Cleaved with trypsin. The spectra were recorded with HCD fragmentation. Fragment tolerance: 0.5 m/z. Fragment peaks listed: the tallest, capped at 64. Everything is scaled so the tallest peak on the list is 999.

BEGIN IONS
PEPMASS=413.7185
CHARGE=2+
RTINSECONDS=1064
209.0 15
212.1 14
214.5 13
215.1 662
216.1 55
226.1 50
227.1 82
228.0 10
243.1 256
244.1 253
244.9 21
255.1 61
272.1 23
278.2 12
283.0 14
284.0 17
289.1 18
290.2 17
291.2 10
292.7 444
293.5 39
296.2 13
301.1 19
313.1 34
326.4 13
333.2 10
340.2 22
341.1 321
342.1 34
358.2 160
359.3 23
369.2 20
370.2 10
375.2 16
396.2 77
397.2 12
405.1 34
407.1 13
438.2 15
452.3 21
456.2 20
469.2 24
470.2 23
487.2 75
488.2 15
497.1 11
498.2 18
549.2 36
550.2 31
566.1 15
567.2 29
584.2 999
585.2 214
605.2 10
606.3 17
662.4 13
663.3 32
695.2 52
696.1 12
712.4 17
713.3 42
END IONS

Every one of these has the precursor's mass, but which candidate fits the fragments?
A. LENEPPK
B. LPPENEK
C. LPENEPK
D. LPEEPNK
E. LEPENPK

Choice E (LEPENPK). Matched b and y ions: 7 for A, 1 for B, 4 for C, 7 for D and 9 for E.

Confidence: 99%
Interpreted peaks:
y5 584.2
a2 215.1
y5++ 292.7
y3-NH3 341.1
b2 243.1
y5 iso1 585.2
y3 358.2
y2-NH3 227.1
y4 487.2
y6 713.3
b6-NH3 663.3
y5-NH3 567.2
y3 iso1 359.3
y4 iso1 488.2